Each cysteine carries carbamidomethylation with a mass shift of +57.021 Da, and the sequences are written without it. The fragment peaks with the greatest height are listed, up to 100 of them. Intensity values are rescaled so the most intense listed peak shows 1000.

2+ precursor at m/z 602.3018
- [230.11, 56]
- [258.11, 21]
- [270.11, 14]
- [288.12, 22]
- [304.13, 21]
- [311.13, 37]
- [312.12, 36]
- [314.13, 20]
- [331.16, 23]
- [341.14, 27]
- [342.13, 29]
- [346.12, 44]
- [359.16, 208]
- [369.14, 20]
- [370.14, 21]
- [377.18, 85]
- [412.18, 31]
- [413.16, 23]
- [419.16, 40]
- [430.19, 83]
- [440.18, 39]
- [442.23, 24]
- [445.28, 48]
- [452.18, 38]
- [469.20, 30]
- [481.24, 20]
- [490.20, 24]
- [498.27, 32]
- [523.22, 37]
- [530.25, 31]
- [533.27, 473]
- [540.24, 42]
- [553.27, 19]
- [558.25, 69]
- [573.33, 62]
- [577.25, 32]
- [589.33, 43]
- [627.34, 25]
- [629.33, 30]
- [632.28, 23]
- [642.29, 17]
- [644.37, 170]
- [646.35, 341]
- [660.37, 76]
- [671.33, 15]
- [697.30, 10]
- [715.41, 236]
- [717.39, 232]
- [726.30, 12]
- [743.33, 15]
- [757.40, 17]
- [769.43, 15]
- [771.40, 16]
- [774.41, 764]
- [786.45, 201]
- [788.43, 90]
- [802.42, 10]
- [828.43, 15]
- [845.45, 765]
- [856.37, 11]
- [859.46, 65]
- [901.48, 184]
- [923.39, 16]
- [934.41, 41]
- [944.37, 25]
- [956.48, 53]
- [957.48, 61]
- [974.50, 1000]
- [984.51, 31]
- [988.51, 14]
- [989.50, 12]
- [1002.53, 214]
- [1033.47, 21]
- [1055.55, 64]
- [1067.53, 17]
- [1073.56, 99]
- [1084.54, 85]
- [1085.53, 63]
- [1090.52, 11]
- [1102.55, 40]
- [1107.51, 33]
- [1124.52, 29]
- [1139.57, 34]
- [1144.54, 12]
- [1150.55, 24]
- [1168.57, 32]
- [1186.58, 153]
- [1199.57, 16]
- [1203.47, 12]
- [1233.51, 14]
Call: TQEAGALGVSDR
Match probability: 0.99
Elemental formula: C48H82N16O20
Calculated mass: 1202.5891 Da
Precursor error: -0.1 ppm
Bonds covered: 8 of 11
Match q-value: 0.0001
Source protein: Synemin (SYNM, O15061)
Species: Homo sapiens
Measured neutral mass: 1202.589 Da
Annotation:
| m/z | ion |
|---|---|
| 230.11 | b2 |
| 258.11 | internal-QE |
| 331.16 | a3 |
| 341.14 | b3-H2O |
| 342.13 | b3-NH3 |
| 359.16 | b3 |
| 377.18 | y3 |
| 412.18 | b4-H2O |
| 413.16 | b4-NH3 |
| 430.19 | b4 |
| 469.20 | b5-H2O |
| 533.27 | y5 |
| 540.24 | b6-H2O |
| 558.25 | b6 |
| 629.33 | y6-NH3 |
| 646.35 | y6 |
| 671.33 | b7 |
| 717.39 | y7 |
| 757.40 | y8-NH3 |
| 774.41 | y8 |
| 828.43 | y9-NH3 |
| 845.45 | y9 |
| 956.48 | y10-H2O |
| 957.48 | y10-NH3 |
| 974.50 | y10 |
| 1084.54 | y11-H2O |
| 1085.53 | y11-NH3 |
| 1102.55 | y11 |

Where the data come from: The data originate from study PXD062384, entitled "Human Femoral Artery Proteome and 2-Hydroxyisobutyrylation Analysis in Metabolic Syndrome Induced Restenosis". Sample organism: Homo sapiens. Proteins were cut into peptides with trypsin. Spectrometer: timsTOF Pro. Fragment peaks have been charge-reduced to 1+ wherever their charge could be determined.